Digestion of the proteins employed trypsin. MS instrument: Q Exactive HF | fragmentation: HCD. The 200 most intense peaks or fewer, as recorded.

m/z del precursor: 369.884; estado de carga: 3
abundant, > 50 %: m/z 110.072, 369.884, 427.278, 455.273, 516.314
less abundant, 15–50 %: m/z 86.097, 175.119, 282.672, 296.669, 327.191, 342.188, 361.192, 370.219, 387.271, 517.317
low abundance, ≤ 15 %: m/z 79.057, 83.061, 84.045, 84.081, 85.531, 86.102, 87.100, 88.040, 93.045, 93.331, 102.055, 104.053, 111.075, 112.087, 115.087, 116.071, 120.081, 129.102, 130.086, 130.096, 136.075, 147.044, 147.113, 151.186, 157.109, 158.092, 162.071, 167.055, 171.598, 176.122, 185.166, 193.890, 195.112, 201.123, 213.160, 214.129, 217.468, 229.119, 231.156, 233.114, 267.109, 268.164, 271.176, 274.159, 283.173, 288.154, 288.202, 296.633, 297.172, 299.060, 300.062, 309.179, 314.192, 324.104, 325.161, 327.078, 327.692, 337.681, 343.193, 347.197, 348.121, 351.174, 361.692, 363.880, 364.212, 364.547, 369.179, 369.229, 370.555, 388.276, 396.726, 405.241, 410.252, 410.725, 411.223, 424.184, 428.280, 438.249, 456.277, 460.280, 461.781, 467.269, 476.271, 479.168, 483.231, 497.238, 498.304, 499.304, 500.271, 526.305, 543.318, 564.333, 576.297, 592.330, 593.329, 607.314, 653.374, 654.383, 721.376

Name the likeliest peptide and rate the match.
RGQLHEVIR 99%

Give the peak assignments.
84.05 [immonium E-H2O]; 86.10 [immonium L/I]; 87.10 [immonium L/I isotope]; 102.06 [immonium E]; 110.07 [immonium H]; 111.08 [immonium H isotope]; 112.09 [immonium R-NH3]; 157.11 [y1-H2O]; 158.09 [y1-NH3]; 171.60 [b3 2+]; 175.12 [y1]; 176.12 [y1 isotope]; 185.17 [internal VI-CO]; 201.12 [internal EV-CO]; 213.16 [internal VI]; 214.13 [b2]; 229.12 [internal EV]; 267.11 [internal HE]; 271.18 [y2-NH3]; 288.15 [b5-NH3 2+]; 288.20 [y2]; 296.67 [b5 2+]; 297.17 [b5 2+ isotope]; 314.19 [a3]; 325.16 [b3-NH3]; 327.19 [y5 2+]; 327.69 [y5 2+ isotope]; 342.19 [b3]; 343.19 [b3 isotope]; 361.19 [b6 2+]; 361.69 [b6 2+ isotope]; 363.88 [precursor-H2O 3+]; 364.21 [precursor-H2O 3+ isotope]; 364.55 [precursor-H2O 3+ 2nd isotope]; 369.88 [precursor 3+]; 370.22 [precursor 3+ isotope]; 370.56 [precursor 3+ 2nd isotope]; 387.27 [y3]; 388.28 [y3 isotope]; 410.73 [b7 2+]; 411.22 [b7 2+ isotope]; 427.28 [a4]; 428.28 [a4 isotope]; 438.25 [b4-NH3]; 455.27 [b4]; 456.28 [b4 isotope]; 467.27 [b8 2+]; 476.27 [y8 2+]; 498.30 [y4-H2O]; 499.30 [y4-H2O isotope]; 516.31 [y4]; 517.32 [y4 isotope]; 564.33 [a5]; 592.33 [b5]; 593.33 [b5 isotope]; 653.37 [y5]; 654.38 [y5 isotope]; 721.38 [b6]

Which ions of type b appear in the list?
b2, b3, b4, b5, b6, b7 and b8.

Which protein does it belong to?
starch synthase (PBR_1937, D8DWA9), residues 71 to 79.

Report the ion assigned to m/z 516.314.
The signal at m/z 516.314 corresponds to y4, namely the last 4 residues (EVIR), charge 1+.

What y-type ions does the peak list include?
y1, y2, y3, y4, y5 and y8.